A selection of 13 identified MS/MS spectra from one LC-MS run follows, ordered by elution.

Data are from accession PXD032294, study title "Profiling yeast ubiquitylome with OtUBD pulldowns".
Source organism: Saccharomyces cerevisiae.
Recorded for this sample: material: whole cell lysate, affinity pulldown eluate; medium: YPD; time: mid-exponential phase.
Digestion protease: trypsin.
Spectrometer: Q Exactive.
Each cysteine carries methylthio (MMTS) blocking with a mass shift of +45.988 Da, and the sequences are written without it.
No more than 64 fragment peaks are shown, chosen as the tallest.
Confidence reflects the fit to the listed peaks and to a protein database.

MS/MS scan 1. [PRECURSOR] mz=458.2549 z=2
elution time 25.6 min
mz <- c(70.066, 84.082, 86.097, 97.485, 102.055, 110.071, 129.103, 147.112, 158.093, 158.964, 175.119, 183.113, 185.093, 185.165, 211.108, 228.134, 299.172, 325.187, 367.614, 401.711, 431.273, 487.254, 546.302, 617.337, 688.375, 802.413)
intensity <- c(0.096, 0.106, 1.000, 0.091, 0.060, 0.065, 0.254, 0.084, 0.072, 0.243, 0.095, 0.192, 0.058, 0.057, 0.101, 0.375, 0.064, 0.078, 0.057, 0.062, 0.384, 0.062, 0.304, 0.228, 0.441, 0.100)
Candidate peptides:
  LNAADAGKR 99%
Fragment annotation: 84.082 (imm. K-NH3) | 86.097 (imm. L/I) | 158.093 (y1-NH3) | 175.119 (y1) | 211.108 (b2-NH3) | 228.134 (b2) | 299.172 (b3) | 401.711 (y8++) | 431.273 (y4) | 546.302 (y5) | 617.337 (y6) | 688.375 (y7) | 802.413 (y8)

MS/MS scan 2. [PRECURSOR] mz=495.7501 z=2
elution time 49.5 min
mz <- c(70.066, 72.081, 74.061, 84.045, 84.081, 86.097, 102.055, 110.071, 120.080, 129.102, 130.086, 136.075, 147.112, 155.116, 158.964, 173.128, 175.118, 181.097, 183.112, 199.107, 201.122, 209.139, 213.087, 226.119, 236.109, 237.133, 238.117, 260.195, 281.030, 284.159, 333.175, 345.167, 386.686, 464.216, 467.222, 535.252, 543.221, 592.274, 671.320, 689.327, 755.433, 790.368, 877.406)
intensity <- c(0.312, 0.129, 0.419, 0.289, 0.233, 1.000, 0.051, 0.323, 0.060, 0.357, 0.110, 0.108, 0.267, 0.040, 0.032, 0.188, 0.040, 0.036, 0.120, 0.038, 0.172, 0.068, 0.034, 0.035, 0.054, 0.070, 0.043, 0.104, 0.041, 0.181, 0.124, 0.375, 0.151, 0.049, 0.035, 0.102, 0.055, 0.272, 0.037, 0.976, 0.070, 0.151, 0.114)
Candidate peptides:
  LSTPGAMGEK 99%
Fragment annotation: 70.066 (imm. P) | 74.061 (imm. T) | 84.045 (imm. E-H2O) | 84.081 (imm. K-NH3) | 86.097 (imm. L/I) | 102.055 (imm. E) | 129.102 (y1-H2O) | 130.086 (y1-NH3) | 147.112 (y1) | 173.128 (a2) | 181.097 (int(TP-H2O)) | 183.112 (b2-H2O) | 199.107 (int(TP)) | 201.122 (b2) | 226.119 (int(PGA)) | 284.159 (b3-H2O) | 333.175 (y3) | 345.167 (y7++) | 386.686 (y8-H2O++) | 464.216 (y4) | 535.252 (y5) | 543.221 (int(PGAMGE)) | 592.274 (y6) | 671.320 (y7-H2O) | 689.327 (y7) | 790.368 (y8) | 877.406 (y9)

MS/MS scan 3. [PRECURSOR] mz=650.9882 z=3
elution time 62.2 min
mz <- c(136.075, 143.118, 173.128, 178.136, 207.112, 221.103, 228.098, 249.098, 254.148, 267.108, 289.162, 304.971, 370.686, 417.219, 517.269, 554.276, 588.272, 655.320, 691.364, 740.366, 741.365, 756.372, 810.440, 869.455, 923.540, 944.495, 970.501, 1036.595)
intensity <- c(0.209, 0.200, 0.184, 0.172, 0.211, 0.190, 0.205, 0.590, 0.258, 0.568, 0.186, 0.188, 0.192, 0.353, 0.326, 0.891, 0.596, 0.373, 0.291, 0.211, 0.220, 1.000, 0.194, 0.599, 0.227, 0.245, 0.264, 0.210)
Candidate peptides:
  KTVSFSDDTTLTTHQNR 90%
Fragment annotation: 289.162 (y2) | 417.219 (y3) | 554.276 (y4) | 655.320 (y5) | 756.372 (y6) | 869.455 (y7) | 970.501 (y8)

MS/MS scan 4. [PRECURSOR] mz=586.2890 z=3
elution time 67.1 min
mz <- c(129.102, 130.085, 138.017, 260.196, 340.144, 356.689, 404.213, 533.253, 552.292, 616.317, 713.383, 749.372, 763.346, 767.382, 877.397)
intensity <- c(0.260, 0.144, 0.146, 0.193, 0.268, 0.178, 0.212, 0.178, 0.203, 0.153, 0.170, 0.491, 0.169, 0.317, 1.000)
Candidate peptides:
  MAHIVNTINTEEGAEK 90%
Fragment annotation: 129.102 (y1-H2O) | 130.085 (y1-NH3) | 340.144 (b3) | 404.213 (y4) | 533.253 (y5) | 552.292 (b5) | 749.372 (b7-H2O) | 763.346 (y7) | 767.382 (b7) | 877.397 (y8)

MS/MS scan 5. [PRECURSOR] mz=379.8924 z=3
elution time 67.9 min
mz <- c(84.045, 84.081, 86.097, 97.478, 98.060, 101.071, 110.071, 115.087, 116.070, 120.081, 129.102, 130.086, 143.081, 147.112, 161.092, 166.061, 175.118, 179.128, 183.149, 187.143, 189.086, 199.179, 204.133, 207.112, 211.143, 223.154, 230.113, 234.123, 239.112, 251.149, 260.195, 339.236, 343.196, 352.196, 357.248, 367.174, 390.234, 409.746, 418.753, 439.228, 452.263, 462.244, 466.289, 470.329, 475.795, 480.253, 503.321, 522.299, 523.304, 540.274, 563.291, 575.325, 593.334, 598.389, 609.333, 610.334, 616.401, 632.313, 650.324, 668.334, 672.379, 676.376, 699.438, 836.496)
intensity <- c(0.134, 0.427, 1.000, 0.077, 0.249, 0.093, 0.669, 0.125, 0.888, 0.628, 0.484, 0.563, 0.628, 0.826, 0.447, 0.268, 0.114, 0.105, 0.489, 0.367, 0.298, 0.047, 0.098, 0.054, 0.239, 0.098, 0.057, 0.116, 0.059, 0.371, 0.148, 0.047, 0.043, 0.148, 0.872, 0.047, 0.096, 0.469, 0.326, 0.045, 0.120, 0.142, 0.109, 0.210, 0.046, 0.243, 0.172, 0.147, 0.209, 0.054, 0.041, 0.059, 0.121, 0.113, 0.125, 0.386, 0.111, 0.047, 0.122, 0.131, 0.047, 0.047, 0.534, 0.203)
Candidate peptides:
  STIHTQLPIK 99%
Fragment annotation: 84.045 (imm. Q-NH3) | 84.081 (imm. K-NH3) | 86.097 (imm. L/I) | 101.071 (imm. Q) | 110.071 (imm. H) | 129.102 (y1-H2O) | 130.086 (y1-NH3) | 147.112 (y1) | 161.092 (a2) | 179.128 (y3++) | 183.149 (int(LP-CO)) | 189.086 (b2) | 211.143 (int(LP)) | 223.154 (int(IH-CO)) | 230.113 (int(TQ)) | 239.112 (int(HT)) | 251.149 (int(IH)) | 260.195 (y2) | 339.236 (y3-H2O) | 343.196 (int(TQL)) | 352.196 (int(TIH)) | 357.248 (y3) | 367.174 (int(HTQ)) | 409.746 (y7-H2O++) | 418.753 (y7++) | 439.228 (b4) | 466.289 (y8-H2O++) | 470.329 (y4) | 480.253 (int(IHTQ)) | 540.274 (b5) | 598.389 (y5) | 650.324 (b6-H2O) | 668.334 (b6) | 699.438 (y6) | 836.496 (y7)

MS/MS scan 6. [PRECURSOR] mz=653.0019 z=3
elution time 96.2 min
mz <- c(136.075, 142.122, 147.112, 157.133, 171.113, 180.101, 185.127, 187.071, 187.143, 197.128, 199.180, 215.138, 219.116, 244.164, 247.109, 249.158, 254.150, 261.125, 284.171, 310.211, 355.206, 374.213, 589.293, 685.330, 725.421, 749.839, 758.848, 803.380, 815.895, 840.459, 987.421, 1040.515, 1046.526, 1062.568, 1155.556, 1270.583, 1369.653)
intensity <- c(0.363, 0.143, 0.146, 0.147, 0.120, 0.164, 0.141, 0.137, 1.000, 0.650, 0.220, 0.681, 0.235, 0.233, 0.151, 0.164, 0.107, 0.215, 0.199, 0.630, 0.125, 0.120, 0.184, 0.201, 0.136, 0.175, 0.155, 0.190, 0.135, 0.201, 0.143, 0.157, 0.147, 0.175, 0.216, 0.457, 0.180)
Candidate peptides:
  ITLLM(ox)VDDAEDEKLAHK 99%
Fragment annotation: 147.112 (y1) | 157.133 (int(LA-CO)) | 185.127 (int(LA)) | 187.071 (int(DA)) | 187.143 (a2) | 197.128 (b2-H2O) | 215.138 (b2) | 219.116 (int(M(ox)V-CO)) | 247.109 (int(M(ox)V)) | 261.125 (int(LM(ox))) | 284.171 (y2) | 310.211 (b3-H2O) | 355.206 (y3) | 685.330 (y12++) | 725.421 (y6) | 749.839 (y13-H2O++) | 758.848 (y13++) | 840.459 (y7) | 1155.556 (y10) | 1270.583 (y11) | 1369.653 (y12)

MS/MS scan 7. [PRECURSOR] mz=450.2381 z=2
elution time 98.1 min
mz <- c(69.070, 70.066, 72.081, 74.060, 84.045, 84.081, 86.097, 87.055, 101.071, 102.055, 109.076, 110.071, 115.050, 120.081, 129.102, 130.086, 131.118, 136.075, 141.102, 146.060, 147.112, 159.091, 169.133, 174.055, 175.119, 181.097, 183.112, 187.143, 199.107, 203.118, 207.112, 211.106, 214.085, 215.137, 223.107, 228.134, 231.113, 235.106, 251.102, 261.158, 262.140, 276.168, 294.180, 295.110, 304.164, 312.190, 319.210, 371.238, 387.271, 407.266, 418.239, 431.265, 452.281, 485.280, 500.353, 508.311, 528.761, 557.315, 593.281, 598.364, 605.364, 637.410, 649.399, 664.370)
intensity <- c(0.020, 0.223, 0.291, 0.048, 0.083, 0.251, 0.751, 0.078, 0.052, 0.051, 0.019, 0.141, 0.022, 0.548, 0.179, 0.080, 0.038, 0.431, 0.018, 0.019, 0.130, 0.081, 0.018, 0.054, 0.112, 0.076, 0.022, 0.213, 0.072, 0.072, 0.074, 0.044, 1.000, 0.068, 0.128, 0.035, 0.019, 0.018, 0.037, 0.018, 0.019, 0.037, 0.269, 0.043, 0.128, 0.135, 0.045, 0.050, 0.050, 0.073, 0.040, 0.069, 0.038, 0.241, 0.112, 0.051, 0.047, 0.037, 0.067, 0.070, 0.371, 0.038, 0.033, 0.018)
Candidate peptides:
  FM(ox)PTLFK 99%
Fragment annotation: 70.066 (imm. P) | 74.060 (imm. T) | 84.081 (imm. K-NH3) | 86.097 (imm. L/I) | 120.081 (imm. F) | 129.102 (y1-H2O) | 130.086 (y1-NH3) | 147.112 (y1) | 231.113 (b2-CH4SO) | 276.168 (y2-H2O) | 294.180 (y2) | 295.110 (b2) | 312.190 (int(PTL)) | 407.266 (y3) | 418.239 (p-CH4SO++) | 508.311 (y4) | 605.364 (y5)

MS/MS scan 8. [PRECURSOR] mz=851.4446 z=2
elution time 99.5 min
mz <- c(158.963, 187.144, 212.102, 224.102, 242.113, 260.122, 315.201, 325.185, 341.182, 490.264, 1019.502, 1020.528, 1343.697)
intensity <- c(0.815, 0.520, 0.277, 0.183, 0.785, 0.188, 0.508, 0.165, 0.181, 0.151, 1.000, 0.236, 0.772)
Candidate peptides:
  ASTVPNLPTTMVTNQK 90%
Fragment annotation: 212.102 (int(PN)) | 242.113 (b3-H2O) | 260.122 (b3) | 325.185 (int(PNL)) | 341.182 (b4-H2O) | 490.264 (y4) | 1019.502 (y9) | 1343.697 (y12)

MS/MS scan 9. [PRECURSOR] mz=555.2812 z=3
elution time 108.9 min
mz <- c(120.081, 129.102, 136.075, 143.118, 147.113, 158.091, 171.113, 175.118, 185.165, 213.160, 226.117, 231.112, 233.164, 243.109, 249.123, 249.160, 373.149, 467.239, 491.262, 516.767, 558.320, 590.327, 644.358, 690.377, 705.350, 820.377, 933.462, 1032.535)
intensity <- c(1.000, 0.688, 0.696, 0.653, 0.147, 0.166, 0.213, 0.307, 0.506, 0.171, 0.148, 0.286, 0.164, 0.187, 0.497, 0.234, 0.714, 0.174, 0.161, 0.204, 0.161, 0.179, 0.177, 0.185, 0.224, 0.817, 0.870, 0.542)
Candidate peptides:
  EFNAGIVLDDATKDR 90%
Fragment annotation: 120.081 (imm. F) | 143.118 (int(GI-CO)) | 158.091 (y1-NH3) | 171.113 (int(GI)) | 175.118 (y1) | 185.165 (int(IV-CO)) | 213.160 (int(IV)) | 243.109 (int(NAG)) | 249.123 (a2) | 373.149 (b3-H2O) | 467.239 (y8++) | 516.767 (y9++) | 590.327 (y5) | 705.350 (y6) | 820.377 (y7) | 933.462 (y8) | 1032.535 (y9)

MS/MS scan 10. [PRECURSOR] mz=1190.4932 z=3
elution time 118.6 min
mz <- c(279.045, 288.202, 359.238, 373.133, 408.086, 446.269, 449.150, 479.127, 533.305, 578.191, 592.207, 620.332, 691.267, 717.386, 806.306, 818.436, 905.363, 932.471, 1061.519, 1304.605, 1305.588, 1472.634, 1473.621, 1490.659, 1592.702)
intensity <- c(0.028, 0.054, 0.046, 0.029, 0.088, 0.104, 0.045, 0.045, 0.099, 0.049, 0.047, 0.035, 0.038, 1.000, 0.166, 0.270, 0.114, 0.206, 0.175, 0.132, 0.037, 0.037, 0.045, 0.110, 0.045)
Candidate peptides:
  VACEEIDVDDELNNEDETGENEENTPSSSAIR 99%
Fragment annotation: 279.045 (int(CE)) | 288.202 (y2) | 359.238 (y3) | 373.133 (int(ENE)) | 408.086 (int(CEE)) | 446.269 (y4) | 449.150 (b4) | 479.127 (int(ACEE)) | 533.305 (y5) | 578.191 (b5) | 620.332 (y6) | 691.267 (b6) | 717.386 (y7) | 806.306 (b7) | 818.436 (y8) | 905.363 (b8) | 932.471 (y9) | 1061.519 (y10) | 1304.605 (y12) | 1472.634 (y14-H2O) | 1473.621 (y14-NH3) | 1490.659 (y14)

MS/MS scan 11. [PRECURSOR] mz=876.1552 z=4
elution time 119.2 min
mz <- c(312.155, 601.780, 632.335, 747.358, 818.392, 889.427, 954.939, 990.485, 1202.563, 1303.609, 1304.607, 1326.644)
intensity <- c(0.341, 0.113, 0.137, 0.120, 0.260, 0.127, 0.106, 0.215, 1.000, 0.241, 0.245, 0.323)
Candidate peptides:
  IGPFADASYKEGEVEPVDMYTPDTAADEEARK 90%
Fragment annotation: 312.155 (int(PVD)) | 601.780 (y11++) | 632.335 (y5) | 747.358 (y6) | 818.392 (y7) | 889.427 (y8) | 954.939 (y17++) | 990.485 (y9) | 1202.563 (y11) | 1303.609 (y12) | 1304.607 (y12 13C)

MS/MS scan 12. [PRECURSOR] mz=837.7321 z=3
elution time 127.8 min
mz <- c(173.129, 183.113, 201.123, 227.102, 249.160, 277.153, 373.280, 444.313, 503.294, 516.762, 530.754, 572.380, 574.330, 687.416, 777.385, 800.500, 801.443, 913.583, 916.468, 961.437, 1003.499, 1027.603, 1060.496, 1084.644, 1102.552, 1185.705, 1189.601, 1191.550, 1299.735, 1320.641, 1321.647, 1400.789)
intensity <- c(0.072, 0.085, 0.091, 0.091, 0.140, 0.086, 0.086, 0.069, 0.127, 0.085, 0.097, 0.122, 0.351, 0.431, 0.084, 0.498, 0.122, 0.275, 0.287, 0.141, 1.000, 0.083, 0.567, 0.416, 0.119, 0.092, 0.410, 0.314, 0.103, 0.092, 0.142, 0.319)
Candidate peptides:
  GPEPSHIDQVMMSVSDNDQALIK 99%
Fragment annotation: 227.102 (int(PE)) | 373.280 (y3) | 444.313 (y4) | 530.754 (b10++) | 572.380 (y5) | 801.443 (y7) | 916.468 (y8) | 961.437 (b9) | 1003.499 (y9) | 1060.496 (b10) | 1102.552 (y10) | 1189.601 (y11) | 1191.550 (b11) | 1320.641 (y12) | 1321.647 (y12 13C)

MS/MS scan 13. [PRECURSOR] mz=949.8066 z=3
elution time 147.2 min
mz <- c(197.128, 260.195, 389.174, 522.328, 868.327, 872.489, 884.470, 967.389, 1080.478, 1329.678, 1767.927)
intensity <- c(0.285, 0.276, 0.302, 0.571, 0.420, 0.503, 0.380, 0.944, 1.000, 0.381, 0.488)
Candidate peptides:
  YM(ox)HSADFVLPVEIDDQVHNVYVIK 90%
Fragment annotation: 197.128 (int(PV)) | 260.195 (y2) | 522.328 (y4) | 868.327 (b7) | 872.489 (y7) | 884.470 (y15++) | 967.389 (b8) | 1080.478 (b9) | 1329.678 (y11) | 1767.927 (y15)